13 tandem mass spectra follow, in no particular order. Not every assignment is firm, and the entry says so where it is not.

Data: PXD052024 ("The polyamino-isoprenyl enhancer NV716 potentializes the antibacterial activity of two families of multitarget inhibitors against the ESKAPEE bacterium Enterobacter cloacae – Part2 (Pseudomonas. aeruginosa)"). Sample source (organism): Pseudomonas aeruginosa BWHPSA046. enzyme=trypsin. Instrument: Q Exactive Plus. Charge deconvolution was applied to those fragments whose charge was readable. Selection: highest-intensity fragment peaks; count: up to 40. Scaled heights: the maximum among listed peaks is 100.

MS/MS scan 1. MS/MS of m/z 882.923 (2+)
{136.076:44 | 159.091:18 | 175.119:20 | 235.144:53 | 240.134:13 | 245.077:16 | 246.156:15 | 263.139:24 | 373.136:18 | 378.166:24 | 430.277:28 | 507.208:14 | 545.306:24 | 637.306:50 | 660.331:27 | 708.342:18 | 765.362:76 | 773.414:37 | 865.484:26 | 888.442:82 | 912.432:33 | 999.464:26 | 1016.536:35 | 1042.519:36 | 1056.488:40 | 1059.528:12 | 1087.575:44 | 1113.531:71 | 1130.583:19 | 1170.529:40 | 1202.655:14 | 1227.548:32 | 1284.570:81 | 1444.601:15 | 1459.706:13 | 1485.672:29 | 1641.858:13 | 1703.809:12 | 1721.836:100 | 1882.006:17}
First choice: YVDEQAK(+43.01)DLDDALAR - medium, 80%
What each peak is:
{136.076:44 = imm. Y | 159.091:18 = ? | 175.119:20 = y1 | 235.144:53 = a2 | 240.134:13 = ? | 245.077:16 = ? | 246.156:15 = y2 | 263.139:24 = b2 | 373.136:18 = int DEQ | 378.166:24 = b3 | 430.277:28 = y4 | 507.208:14 = b4 | 545.306:24 = y5 | 637.306:50 = ? | 660.331:27 = y6 | 708.342:18 = ? | 765.362:76 = ? | 773.414:37 = y7 | 865.484:26 = ? | 888.442:82 = y8 | 912.432:33 = ? | 999.464:26 = ? | 1016.536:35 = ? | 1042.519:36 = y9-NH3 | 1056.488:40 = ? | 1059.528:12 = ? | 1087.575:44 = ? | 1113.531:71 = ? | 1130.583:19 = y10 | 1170.529:40 = ? | 1202.655:14 = ? | 1227.548:32 = ? | 1284.570:81 = ? | 1444.601:15 = ? | 1459.706:13 = ? | 1485.672:29 = y13-NH3 | 1641.858:13 = ? | 1703.809:12 = ? | 1721.836:100 = ? | 1882.006:17 = ?}

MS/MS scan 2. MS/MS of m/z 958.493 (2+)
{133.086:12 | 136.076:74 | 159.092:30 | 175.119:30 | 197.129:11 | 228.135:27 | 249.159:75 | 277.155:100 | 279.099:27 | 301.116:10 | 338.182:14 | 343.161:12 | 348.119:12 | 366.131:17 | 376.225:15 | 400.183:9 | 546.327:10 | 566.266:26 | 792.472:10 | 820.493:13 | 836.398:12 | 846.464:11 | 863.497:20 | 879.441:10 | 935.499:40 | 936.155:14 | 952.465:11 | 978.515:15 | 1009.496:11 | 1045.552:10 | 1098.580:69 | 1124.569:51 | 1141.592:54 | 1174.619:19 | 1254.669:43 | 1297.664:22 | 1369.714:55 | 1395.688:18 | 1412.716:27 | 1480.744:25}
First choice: LYVQDGVYDAFVDK(+43.01)LK - medium, 75% / LYVQDGVYDAFVDKLK(+43.01) - very low, 15%
Positional isomers that this scan does not fully resolve.
What each peak is, taking the likeliest candidate:
{133.086:12 = ? | 136.076:74 = imm. Y | 159.092:30 = ? | 175.119:30 = ? | 197.129:11 = ? | 228.135:27 = int VQ | 249.159:75 = a2 | 277.155:100 = b2 | 279.099:27 = int YD | 301.116:10 = int QDG | 338.182:14 = ? | 343.161:12 = int VQD | 348.119:12 = ? | 366.131:17 = ? | 376.225:15 = b3 | 400.183:9 = int VQDG | 546.327:10 = y4 | 566.266:26 = ? | 792.472:10 = y6 | 820.493:13 = ? | 836.398:12 = ? | 846.464:11 = y7-NH3 | 863.497:20 = y7 | 879.441:10 = ? | 935.499:40 = ? | 936.155:14 = ? | 952.465:11 = ? | 978.515:15 = y8 | 1009.496:11 = ? | 1045.552:10 = ? | 1098.580:69 = ? | 1124.569:51 = y9-NH3 | 1141.592:54 = y9 | 1174.619:19 = ? | 1254.669:43 = ? | 1297.664:22 = y11 | 1369.714:55 = ? | 1395.688:18 = y12-NH3 | 1412.716:27 = y12 | 1480.744:25 = ?}

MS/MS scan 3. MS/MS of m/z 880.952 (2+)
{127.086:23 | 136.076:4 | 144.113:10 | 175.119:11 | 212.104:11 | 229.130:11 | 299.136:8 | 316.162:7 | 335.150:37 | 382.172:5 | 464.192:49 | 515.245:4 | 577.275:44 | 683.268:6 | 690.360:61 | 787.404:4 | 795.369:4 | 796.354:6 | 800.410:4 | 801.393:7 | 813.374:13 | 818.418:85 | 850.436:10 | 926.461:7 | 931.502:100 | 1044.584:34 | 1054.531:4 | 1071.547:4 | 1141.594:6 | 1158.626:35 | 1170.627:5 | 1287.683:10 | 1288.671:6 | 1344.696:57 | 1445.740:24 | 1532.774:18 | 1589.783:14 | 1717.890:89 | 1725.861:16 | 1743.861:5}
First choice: (+43.01)-KGSTGENLLQLLEC(+57.02)R - low, 50% / K(+43.01)GSTGENLLQLLEC(+57.02)R - very low, 35%
Positional isomers that this scan does not fully resolve.
What each peak is, taking the likeliest candidate:
{127.086:23 = ? | 136.076:4 = ? | 144.113:10 = a1 | 175.119:11 = y1 | 212.104:11 = b2-NH3 | 229.130:11 = b2 | 299.136:8 = b3-NH3 | 316.162:7 = b3 | 335.150:37 = y2 | 382.172:5 = ? | 464.192:49 = y3 | 515.245:4 = ? | 577.275:44 = y4 | 683.268:6 = ? | 690.360:61 = y5 | 787.404:4 = ? | 795.369:4 = ? | 796.354:6 = ? | 800.410:4 = y6-H2O | 801.393:7 = y6-NH3 | 813.374:13 = b8-NH3 | 818.418:85 = y6 | 850.436:10 = ? | 926.461:7 = b9-NH3 | 931.502:100 = y7 | 1044.584:34 = y8 | 1054.531:4 = ? | 1071.547:4 = b10 | 1141.594:6 = y9-NH3 | 1158.626:35 = y9 | 1170.627:5 = ? | 1287.683:10 = y10 | 1288.671:6 = ? | 1344.696:57 = y11 | 1445.740:24 = y12 | 1532.774:18 = y13 | 1589.783:14 = y14 | 1717.890:89 = ? | 1725.861:16 = ? | 1743.861:5 = ?}

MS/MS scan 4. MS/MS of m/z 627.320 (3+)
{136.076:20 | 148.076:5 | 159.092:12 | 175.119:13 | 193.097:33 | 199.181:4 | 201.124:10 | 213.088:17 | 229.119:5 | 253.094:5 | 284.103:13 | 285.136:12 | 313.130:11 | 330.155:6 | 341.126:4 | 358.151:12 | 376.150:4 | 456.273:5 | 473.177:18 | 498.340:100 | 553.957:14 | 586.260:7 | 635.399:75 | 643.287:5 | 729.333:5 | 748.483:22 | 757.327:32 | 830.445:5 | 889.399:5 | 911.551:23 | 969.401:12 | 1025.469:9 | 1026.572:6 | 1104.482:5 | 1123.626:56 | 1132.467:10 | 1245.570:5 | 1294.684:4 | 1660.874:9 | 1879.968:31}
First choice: YH(+57.02)DLGNPDYLHPLLR - low, 45% / (+57.02)-YHDLGNPDYLHPLLR - low, 40%
Positional isomers that this scan does not fully resolve.
What each peak is, taking the likeliest candidate:
{136.076:20 = imm. Y | 148.076:5 = ? | 159.092:12 = ? | 175.119:13 = y1 | 193.097:33 = ? | 199.181:4 = ? | 201.124:10 = int DL-CO | 213.088:17 = int PD | 229.119:5 = int DL | 253.094:5 = ? | 284.103:13 = ? | 285.136:12 = ? | 313.130:11 = ? | 330.155:6 = a2 | 341.126:4 = ? | 358.151:12 = b2 | 376.150:4 = int PDY | 456.273:5 = y7^2 | 473.177:18 = b3 | 498.340:100 = y4 | 553.957:14 = ? | 586.260:7 = b4 | 635.399:75 = y5 | 643.287:5 = b5 | 729.333:5 = a6 | 748.483:22 = y6 | 757.327:32 = b6 | 830.445:5 = ? | 889.399:5 = ? | 911.551:23 = y7 | 969.401:12 = b8 | 1025.469:9 = ? | 1026.572:6 = y8 | 1104.482:5 = ? | 1123.626:56 = y9 | 1132.467:10 = b9 | 1245.570:5 = b10 | 1294.684:4 = y11 | 1660.874:9 = ? | 1879.968:31 = ?}

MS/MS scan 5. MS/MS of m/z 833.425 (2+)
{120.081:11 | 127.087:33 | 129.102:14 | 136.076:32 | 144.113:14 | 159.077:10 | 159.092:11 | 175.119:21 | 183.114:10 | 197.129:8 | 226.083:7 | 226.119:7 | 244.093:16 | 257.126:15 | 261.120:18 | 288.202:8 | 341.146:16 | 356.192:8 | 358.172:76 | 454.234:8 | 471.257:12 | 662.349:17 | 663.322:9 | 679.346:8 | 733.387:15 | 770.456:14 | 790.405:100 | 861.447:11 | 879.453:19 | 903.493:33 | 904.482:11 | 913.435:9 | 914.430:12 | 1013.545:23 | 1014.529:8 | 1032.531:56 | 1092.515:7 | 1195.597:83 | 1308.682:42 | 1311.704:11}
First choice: DAK(+43.01)LYEIGAGTSEIR - fairly high, 85%
Residues the ladder does not order: D1-K3, G10-E13
What each peak is:
{120.081:11 = ? | 127.087:33 = ? | 129.102:14 = ? | 136.076:32 = imm. Y | 144.113:14 = ? | 159.077:10 = a2 | 159.092:11 = ? | 175.119:21 = y1 | 183.114:10 = ? | 197.129:8 = ? | 226.083:7 = ? | 226.119:7 = ? | 244.093:16 = ? | 257.126:15 = ? | 261.120:18 = ? | 288.202:8 = y2 | 341.146:16 = b3-NH3 | 356.192:8 = ? | 358.172:76 = b3 | 454.234:8 = b4-NH3 | 471.257:12 = b4 | 662.349:17 = y6 | 663.322:9 = ? | 679.346:8 = ? | 733.387:15 = y7 | 770.456:14 = ? | 790.405:100 = y8 | 861.447:11 = ? | 879.453:19 = ? | 903.493:33 = y9 | 904.482:11 = ? | 913.435:9 = ? | 914.430:12 = ? | 1013.545:23 = ? | 1014.529:8 = y10-H2O | 1032.531:56 = y10 | 1092.515:7 = ? | 1195.597:83 = y11 | 1308.682:42 = y12 | 1311.704:11 = ?}

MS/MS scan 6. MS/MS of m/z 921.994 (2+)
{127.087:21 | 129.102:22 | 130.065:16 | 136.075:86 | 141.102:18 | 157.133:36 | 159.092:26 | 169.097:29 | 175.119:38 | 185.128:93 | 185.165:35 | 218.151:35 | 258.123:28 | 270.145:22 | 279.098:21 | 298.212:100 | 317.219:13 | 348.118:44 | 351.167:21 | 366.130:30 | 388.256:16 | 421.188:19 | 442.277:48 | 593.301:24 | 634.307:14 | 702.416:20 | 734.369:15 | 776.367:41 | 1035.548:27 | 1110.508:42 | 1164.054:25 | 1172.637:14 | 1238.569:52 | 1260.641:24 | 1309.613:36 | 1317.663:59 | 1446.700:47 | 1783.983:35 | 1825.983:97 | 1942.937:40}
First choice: AILVESND(+57.02)ELNSLAVAK - very low, 35% / AILVESNDE(+57.02)LNSLAVAK - very low, 25% / AILVE(+57.02)SNDELNSLAVAK - very low, 10%
Positional isomers that this scan does not fully resolve.
What each peak is, taking the likeliest candidate:
{127.087:21 = ? | 129.102:22 = y1-H2O | 130.065:16 = ? | 136.075:86 = ? | 141.102:18 = ? | 157.133:36 = a2 | 159.092:26 = ? | 169.097:29 = ? | 175.119:38 = ? | 185.128:93 = b2 | 185.165:35 = ? | 218.151:35 = y2 | 258.123:28 = ? | 270.145:22 = ? | 279.098:21 = ? | 298.212:100 = b3 | 317.219:13 = y3 | 348.118:44 = ? | 351.167:21 = ? | 366.130:30 = ? | 388.256:16 = y4 | 421.188:19 = ? | 442.277:48 = ? | 593.301:24 = ? | 634.307:14 = ? | 702.416:20 = y7 | 734.369:15 = ? | 776.367:41 = ? | 1035.548:27 = ? | 1110.508:42 = ? | 1164.054:25 = ? | 1172.637:14 = ? | 1238.569:52 = ? | 1260.641:24 = ? | 1309.613:36 = ? | 1317.663:59 = y12 | 1446.700:47 = y13 | 1783.983:35 = ? | 1825.983:97 = ? | 1942.937:40 = ?}

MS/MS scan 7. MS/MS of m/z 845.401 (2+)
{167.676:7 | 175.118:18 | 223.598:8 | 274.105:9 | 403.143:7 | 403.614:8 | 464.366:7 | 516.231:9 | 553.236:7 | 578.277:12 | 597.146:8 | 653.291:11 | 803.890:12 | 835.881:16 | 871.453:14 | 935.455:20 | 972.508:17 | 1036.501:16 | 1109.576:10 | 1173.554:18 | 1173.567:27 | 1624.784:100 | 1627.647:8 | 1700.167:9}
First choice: TGDEIHTSM(+15.99)EAGAVVR isolated at M+1 - fairly high, 90%
Residues the ladder does not order: T1-D3, S8-V15
What each peak is:
{167.676:7 = ? | 175.118:18 = y1 | 223.598:8 = ? | 274.105:9 = b3 | 403.143:7 = b4 | 403.614:8 = ? | 464.366:7 = ? | 516.231:9 = b5 | 553.236:7 = ? | 578.277:12 = y11-H2O^2 | 597.146:8 = ? | 653.291:11 = b6 | 803.890:12 = ? | 835.881:16 = p-H2O^2 | 871.453:14 = ? | 935.455:20 = y9 | 972.508:17 = y10-CH4SO | 1036.501:16 = y10 | 1109.576:10 = ? | 1173.554:18 = ? | 1173.567:27 = y11 | 1624.784:100 = ? | 1627.647:8 = ? | 1700.167:9 = ?}

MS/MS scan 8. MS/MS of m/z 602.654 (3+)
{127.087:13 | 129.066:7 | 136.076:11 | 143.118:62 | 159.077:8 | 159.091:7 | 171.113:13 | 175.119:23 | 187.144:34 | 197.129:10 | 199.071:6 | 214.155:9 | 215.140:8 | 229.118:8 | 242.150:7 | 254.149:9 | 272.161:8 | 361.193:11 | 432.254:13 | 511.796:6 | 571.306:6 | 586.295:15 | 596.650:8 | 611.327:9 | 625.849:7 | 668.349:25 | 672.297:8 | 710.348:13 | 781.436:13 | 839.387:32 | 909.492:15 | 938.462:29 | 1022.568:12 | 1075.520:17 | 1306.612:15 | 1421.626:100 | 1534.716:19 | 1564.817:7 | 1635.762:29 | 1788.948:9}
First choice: QLANEEVIQLGH(+57.02)IER - low, 55% / QLANEEVIQLGHIE(+57.02)R - very low, 20%
Positional isomers that this scan does not fully resolve.
What each peak is, taking the likeliest candidate:
{127.087:13 = ? | 129.066:7 = ? | 136.076:11 = ? | 143.118:62 = ? | 159.077:8 = ? | 159.091:7 = ? | 171.113:13 = ? | 175.119:23 = y1 | 187.144:34 = ? | 197.129:10 = ? | 199.071:6 = ? | 214.155:9 = a2 | 215.140:8 = ? | 229.118:8 = ? | 242.150:7 = b2 | 254.149:9 = ? | 272.161:8 = ? | 361.193:11 = ? | 432.254:13 = ? | 511.796:6 = y8^2 | 571.306:6 = ? | 586.295:15 = ? | 596.650:8 = p-H2O^3 | 611.327:9 = y4 | 625.849:7 = y10^2 | 668.349:25 = y5 | 672.297:8 = ? | 710.348:13 = ? | 781.436:13 = y6 | 839.387:32 = ? | 909.492:15 = y7 | 938.462:29 = ? | 1022.568:12 = y8 | 1075.520:17 = ? | 1306.612:15 = ? | 1421.626:100 = ? | 1534.716:19 = ? | 1564.817:7 = y13 | 1635.762:29 = ? | 1788.948:9 = ?}

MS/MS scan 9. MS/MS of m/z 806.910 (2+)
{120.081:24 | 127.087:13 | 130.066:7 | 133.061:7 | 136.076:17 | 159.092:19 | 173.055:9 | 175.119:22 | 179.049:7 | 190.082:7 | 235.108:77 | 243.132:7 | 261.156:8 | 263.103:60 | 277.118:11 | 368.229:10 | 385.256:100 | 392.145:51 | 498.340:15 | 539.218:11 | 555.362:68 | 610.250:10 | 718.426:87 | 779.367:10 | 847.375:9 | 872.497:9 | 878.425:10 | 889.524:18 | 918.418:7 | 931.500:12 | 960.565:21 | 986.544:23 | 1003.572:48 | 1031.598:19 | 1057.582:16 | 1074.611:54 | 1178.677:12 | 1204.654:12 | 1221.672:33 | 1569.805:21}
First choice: DFEFANK(+43.01)YGLPIR - fairly high, 90%
Residues the ladder does not order: D1-F2, P11-I12
What each peak is:
{120.081:24 = imm. F | 127.087:13 = ? | 130.066:7 = ? | 133.061:7 = ? | 136.076:17 = imm. Y | 159.092:19 = ? | 173.055:9 = ? | 175.119:22 = y1 | 179.049:7 = ? | 190.082:7 = ? | 235.108:77 = a2 | 243.132:7 = ? | 261.156:8 = ? | 263.103:60 = b2 | 277.118:11 = int FE | 368.229:10 = y3-NH3 | 385.256:100 = y3 | 392.145:51 = b3 | 498.340:15 = y4 | 539.218:11 = b4 | 555.362:68 = y5 | 610.250:10 = b5 | 718.426:87 = y6 | 779.367:10 = ? | 847.375:9 = ? | 872.497:9 = y7-NH3 | 878.425:10 = ? | 889.524:18 = y7 | 918.418:7 = ? | 931.500:12 = ? | 960.565:21 = ? | 986.544:23 = y8-NH3 | 1003.572:48 = y8 | 1031.598:19 = ? | 1057.582:16 = y9-NH3 | 1074.611:54 = y9 | 1178.677:12 = ? | 1204.654:12 = y10-NH3 | 1221.672:33 = y10 | 1569.805:21 = ?}

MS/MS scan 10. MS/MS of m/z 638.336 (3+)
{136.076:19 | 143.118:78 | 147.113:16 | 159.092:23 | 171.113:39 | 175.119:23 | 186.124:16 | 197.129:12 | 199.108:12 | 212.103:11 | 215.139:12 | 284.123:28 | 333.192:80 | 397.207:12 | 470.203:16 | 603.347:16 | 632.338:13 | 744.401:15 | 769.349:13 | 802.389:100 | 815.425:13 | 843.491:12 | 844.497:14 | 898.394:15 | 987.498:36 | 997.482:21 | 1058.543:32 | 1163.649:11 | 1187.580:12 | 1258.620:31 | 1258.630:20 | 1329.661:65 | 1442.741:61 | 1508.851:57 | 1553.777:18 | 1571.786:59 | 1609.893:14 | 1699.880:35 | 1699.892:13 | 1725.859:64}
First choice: AVK(+43.01)ELAAEAGKPAWDWK - fairly high, 90%
Residues the ladder does not order: A1-V2, G10-K11, P12-D15
What each peak is:
{136.076:19 = ? | 143.118:78 = a2 | 147.113:16 = y1 | 159.092:23 = imm. W | 171.113:39 = b2 | 175.119:23 = ? | 186.124:16 = int GK | 197.129:12 = ? | 199.108:12 = ? | 212.103:11 = ? | 215.139:12 = ? | 284.123:28 = ? | 333.192:80 = y2 | 397.207:12 = ? | 470.203:16 = int PAWD | 603.347:16 = ? | 632.338:13 = p-H2O^3 | 744.401:15 = ? | 769.349:13 = ? | 802.389:100 = y6 | 815.425:13 = ? | 843.491:12 = ? | 844.497:14 = ? | 898.394:15 = ? | 987.498:36 = y8 | 997.482:21 = ? | 1058.543:32 = y9 | 1163.649:11 = ? | 1187.580:12 = y10 | 1258.620:31 = y11 | 1258.630:20 = ? | 1329.661:65 = y12 | 1442.741:61 = y13 | 1508.851:57 = ? | 1553.777:18 = y14-H2O | 1571.786:59 = y14 | 1609.893:14 = ? | 1699.880:35 = ? | 1699.892:13 = ? | 1725.859:64 = y15-NH3}

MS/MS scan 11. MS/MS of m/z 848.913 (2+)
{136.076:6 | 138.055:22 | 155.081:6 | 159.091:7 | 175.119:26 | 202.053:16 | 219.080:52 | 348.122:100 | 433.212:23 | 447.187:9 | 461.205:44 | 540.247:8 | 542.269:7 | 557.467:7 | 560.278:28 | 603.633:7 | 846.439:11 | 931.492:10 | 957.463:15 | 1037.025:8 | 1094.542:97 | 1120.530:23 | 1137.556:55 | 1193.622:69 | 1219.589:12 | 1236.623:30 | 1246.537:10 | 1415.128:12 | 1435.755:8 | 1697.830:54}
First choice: AM(+15.99)EIVYQEEELK(+43.01)R - medium, 75%
What each peak is:
{136.076:6 = imm. Y | 138.055:22 = ? | 155.081:6 = b2-CH4SO | 159.091:7 = ? | 175.119:26 = y1 | 202.053:16 = ? | 219.080:52 = b2 | 348.122:100 = b3 | 433.212:23 = a4 | 447.187:9 = ? | 461.205:44 = b4 | 540.247:8 = ? | 542.269:7 = b5-H2O | 557.467:7 = ? | 560.278:28 = b5 | 603.633:7 = ? | 846.439:11 = y6 | 931.492:10 = ? | 957.463:15 = y7-NH3 | 1037.025:8 = ? | 1094.542:97 = ? | 1120.530:23 = y8-NH3 | 1137.556:55 = y8 | 1193.622:69 = ? | 1219.589:12 = y9-NH3 | 1236.623:30 = y9 | 1246.537:10 = ? | 1415.128:12 = ? | 1435.755:8 = ? | 1697.830:54 = ?}

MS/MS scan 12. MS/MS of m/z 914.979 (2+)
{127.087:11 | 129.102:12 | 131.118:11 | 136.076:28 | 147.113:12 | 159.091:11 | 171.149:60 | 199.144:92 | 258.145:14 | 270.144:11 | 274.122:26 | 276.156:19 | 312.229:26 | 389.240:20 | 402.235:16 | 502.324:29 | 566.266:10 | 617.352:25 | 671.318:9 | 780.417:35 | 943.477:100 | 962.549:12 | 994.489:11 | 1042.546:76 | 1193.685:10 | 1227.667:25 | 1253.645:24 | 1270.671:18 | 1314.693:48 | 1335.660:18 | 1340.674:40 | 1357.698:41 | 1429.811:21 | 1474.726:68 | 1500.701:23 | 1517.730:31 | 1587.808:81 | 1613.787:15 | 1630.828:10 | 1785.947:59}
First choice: VVLC(+57.02)SGK(+43.01)VYYDLLEK - fairly high, 90%
Residues the ladder does not order: G6-K7
What each peak is:
{127.087:11 = ? | 129.102:12 = y1-H2O | 131.118:11 = ? | 136.076:28 = imm. Y | 147.113:12 = y1 | 159.091:11 = ? | 171.149:60 = a2 | 199.144:92 = b2 | 258.145:14 = y2-H2O | 270.144:11 = ? | 274.122:26 = int LC(+57.02) | 276.156:19 = y2 | 312.229:26 = b3 | 389.240:20 = y3 | 402.235:16 = ? | 502.324:29 = y4 | 566.266:10 = ? | 617.352:25 = y5 | 671.318:9 = ? | 780.417:35 = y6 | 943.477:100 = y7 | 962.549:12 = ? | 994.489:11 = ? | 1042.546:76 = y8 | 1193.685:10 = ? | 1227.667:25 = ? | 1253.645:24 = y10-NH3 | 1270.671:18 = y10 | 1314.693:48 = ? | 1335.660:18 = ? | 1340.674:40 = y11-NH3 | 1357.698:41 = y11 | 1429.811:21 = ? | 1474.726:68 = ? | 1500.701:23 = y12-NH3 | 1517.730:31 = y12 | 1587.808:81 = ? | 1613.787:15 = y13-NH3 | 1630.828:10 = y13 | 1785.947:59 = ?}

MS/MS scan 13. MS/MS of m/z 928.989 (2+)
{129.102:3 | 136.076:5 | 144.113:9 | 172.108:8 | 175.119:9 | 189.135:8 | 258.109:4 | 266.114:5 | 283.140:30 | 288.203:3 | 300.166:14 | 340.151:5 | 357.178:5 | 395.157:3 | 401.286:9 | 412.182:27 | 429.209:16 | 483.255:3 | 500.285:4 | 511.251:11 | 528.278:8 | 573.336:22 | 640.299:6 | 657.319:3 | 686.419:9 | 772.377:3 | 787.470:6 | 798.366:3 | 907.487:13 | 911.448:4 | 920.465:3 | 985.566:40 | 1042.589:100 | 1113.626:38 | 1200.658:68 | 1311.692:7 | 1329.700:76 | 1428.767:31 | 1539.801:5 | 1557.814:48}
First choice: K(+43.01)QEVESAGPTTIGDLIR - fairly high, 90%
Residues the ladder does not order: K1-Q2, P9-T10, G13-D14
What each peak is:
{129.102:3 = ? | 136.076:5 = ? | 144.113:9 = a1 | 172.108:8 = ? | 175.119:9 = y1 | 189.135:8 = ? | 258.109:4 = int QE | 266.114:5 = ? | 283.140:30 = b2-NH3 | 288.203:3 = y2 | 300.166:14 = b2 | 340.151:5 = ? | 357.178:5 = int QEV | 395.157:3 = ? | 401.286:9 = y3 | 412.182:27 = b3-NH3 | 429.209:16 = b3 | 483.255:3 = ? | 500.285:4 = a4 | 511.251:11 = b4-NH3 | 528.278:8 = b4 | 573.336:22 = y5 | 640.299:6 = b5-NH3 | 657.319:3 = b5 | 686.419:9 = y6 | 772.377:3 = ? | 787.470:6 = y7 | 798.366:3 = b7-NH3 | 907.487:13 = ? | 911.448:4 = ? | 920.465:3 = ? | 985.566:40 = y9 | 1042.589:100 = y10 | 1113.626:38 = y11 | 1200.658:68 = y12 | 1311.692:7 = y13-H2O | 1329.700:76 = y13 | 1428.767:31 = y14 | 1539.801:5 = y15-H2O | 1557.814:48 = y15}